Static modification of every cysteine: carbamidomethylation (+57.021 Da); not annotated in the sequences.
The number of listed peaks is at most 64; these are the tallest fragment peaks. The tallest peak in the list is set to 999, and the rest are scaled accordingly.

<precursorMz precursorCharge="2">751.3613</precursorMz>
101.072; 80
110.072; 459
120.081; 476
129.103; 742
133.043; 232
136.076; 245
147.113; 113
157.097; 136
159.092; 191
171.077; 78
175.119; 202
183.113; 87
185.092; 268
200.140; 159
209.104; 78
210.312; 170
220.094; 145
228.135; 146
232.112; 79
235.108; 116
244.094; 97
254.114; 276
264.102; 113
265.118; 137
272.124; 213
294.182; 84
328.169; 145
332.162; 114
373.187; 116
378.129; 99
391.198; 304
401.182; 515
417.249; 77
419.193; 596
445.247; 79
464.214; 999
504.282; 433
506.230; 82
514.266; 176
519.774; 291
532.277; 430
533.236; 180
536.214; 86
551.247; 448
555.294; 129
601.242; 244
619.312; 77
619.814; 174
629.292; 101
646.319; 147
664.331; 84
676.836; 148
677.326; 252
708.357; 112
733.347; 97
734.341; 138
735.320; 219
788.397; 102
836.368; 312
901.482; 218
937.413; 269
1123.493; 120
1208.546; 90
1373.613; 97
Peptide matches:
1. KATQMDIIHAENM, probability 99%
PTMs: none; Formula: C62H104N18O21S2; Calculated monoisotopic mass: 1500.7065 Da; Error: +1.0 ppm; Bond coverage: 8 of 12; Neutral mass: 1500.708 Da
Fragment annotation: imm(Q) = 101.07, imm(H) = 110.07, b2-NH3 = 183.11, b2 = 200.14, y2 = 264.10, b9^2 = 519.77, b10^2 = 555.29, y5 = 601.24, b11^2 = 619.81, b12^2 = 676.84, b7 = 788.40, b8 = 901.48, y12 = 1373.61

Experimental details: The sample is from Actinia fragacea. Proteome survey of the sea anemone Actinia fragacea, comparing the venomous nematocyst extract with four tissues (acrorhagi, tentacles, mesenteric filaments, column) and mucus secretion. Nematocysts were isolated from pooled tentacles of specimen batches, and tissues and mucus were dissected from three specimens, to catalogue toxins, antimicrobial peptides and other bioactive proteins. Experimental condition: extract: SDT buffer protein extract, trypsin digest. Protease for the digest: trypsin. Instrument: Q Exactive HF (fragmentation by HCD).